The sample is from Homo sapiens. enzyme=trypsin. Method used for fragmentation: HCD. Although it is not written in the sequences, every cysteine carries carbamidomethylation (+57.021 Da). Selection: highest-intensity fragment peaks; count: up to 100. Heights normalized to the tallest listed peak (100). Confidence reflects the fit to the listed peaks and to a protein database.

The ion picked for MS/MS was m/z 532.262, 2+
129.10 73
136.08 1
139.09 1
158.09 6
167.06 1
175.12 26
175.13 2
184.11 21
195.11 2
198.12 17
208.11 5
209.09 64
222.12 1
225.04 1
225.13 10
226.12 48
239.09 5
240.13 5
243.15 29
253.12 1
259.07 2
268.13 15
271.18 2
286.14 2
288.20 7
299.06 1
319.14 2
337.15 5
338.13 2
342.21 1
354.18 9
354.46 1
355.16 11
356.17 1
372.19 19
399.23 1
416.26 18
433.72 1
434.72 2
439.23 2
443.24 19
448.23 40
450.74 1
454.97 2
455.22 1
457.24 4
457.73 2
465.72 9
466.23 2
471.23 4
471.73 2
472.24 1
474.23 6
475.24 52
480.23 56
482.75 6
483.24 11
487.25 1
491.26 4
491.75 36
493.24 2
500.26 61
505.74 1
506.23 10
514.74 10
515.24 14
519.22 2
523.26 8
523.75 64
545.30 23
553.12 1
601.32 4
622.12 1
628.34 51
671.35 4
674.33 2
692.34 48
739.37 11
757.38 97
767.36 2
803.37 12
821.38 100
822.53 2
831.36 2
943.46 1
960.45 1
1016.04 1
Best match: NKEM[Oxidation]EQLR
Estimated probability: 99%
PTMs: oxidation on M4; Monoisotopic mass: 1062.5128 Da; Cleavages seen: 7 of 7; Source protein: Syncoilin (SYNC, Q9H7C4); Location: 435-442; Species: Homo sapiens; Neutral mass: 1062.509 Da
Interpreted peaks: 158.09 = y(1)-NH3, 175.12 = y(1), 225.13 = b(2)-H2O, 226.12 = b(2)-NH3, 243.15 = b(2), 271.18 = y(2)-NH3, 288.20 = y(2), 354.18 = b(3)-H2O, 355.16 = b(3)-NH3, 372.19 = b(3), 399.23 = y(3)-NH3, 416.26 = y(3), 443.24 = y(7)-CH4SO(2+), 455.22 = b(4)-CH4SO, 475.24 = y(7)(2+), 500.26 = precursor-CH4SO(2+), 519.22 = b(4), 523.26 = precursor-H2O(2+), 523.75 = precursor-NH3(2+), 545.30 = y(4), 628.34 = y(5)-CH4SO, 674.33 = y(5)-H2O, 692.34 = y(5), 757.38 = y(6)-CH4SO, 803.37 = y(6)-H2O, 821.38 = y(6)